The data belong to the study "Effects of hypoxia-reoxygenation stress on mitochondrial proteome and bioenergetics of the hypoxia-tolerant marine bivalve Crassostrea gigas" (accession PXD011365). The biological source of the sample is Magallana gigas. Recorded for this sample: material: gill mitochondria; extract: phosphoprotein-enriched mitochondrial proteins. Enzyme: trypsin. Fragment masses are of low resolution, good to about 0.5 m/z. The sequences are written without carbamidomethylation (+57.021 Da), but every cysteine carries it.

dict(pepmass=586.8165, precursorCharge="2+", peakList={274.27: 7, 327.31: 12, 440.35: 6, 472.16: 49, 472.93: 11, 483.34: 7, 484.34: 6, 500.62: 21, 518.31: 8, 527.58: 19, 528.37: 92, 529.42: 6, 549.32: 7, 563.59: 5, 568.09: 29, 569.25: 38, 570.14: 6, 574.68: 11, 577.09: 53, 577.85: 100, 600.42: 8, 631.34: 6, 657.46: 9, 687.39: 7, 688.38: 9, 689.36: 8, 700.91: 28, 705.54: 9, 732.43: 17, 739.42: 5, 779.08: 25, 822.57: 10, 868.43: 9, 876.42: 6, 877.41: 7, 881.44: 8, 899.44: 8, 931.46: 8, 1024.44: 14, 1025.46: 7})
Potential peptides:
- QIAQTLEDVR	secure
Modified residues: none; Calculated monoisotopic mass: 1171.6197 Da; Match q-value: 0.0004
Peak assignments: 274.27: y2; 518.31: y4; 577.85: p-18(2+); 631.34: y5; 732.43: y6; 881.44: b8-18; 899.44: b8; 931.46: y8